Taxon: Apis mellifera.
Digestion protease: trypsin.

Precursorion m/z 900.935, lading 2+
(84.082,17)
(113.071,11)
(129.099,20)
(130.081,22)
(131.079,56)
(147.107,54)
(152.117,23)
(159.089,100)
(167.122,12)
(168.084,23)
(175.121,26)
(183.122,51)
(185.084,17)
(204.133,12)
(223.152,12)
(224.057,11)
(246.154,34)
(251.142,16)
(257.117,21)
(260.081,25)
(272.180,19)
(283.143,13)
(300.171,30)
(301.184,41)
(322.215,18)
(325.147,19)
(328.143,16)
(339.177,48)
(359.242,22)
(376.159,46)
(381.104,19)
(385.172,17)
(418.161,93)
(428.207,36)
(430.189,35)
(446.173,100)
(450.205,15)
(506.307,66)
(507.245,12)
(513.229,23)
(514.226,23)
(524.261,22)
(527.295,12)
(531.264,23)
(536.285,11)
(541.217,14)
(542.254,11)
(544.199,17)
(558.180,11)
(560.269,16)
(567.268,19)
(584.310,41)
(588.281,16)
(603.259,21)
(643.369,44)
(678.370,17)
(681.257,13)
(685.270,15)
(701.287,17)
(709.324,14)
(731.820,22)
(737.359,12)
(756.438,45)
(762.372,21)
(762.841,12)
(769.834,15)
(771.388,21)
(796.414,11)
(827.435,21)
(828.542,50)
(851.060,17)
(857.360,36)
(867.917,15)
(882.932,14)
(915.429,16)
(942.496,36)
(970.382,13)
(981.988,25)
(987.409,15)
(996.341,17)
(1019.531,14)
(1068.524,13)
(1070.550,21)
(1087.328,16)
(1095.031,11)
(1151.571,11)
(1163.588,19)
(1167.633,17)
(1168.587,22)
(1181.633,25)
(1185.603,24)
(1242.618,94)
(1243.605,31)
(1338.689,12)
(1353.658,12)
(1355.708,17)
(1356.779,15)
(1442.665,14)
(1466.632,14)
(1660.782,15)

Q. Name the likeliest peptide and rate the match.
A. GSDWLGDQDAIHFLAR (almost certain)

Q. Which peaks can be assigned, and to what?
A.
159.089  immonium W
446.173  b4
1242.618  y11
506.307  y4
756.438  y6
643.369  y5
584.310  y10-H2O(2+)
942.496  y8
428.207  internal QDAI
246.154  y2
1243.605  y11 iso1
175.121  y1
260.081  b3
1185.603  y10
359.242  y3
1168.587  y10-NH3
1070.550  y9
762.372  y13-H2O(2+)
771.388  y13(2+)
678.370  y12(2+)
1167.633  y10-H2O
1355.708  y12
769.834  b14-NH3(2+)
1442.665  b13
527.295  y9-NH3(2+)
1338.689  y12-NH3

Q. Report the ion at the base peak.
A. The ion observed at m/z 159.089 is immonium W. It represents the immonium ion of tryptophan.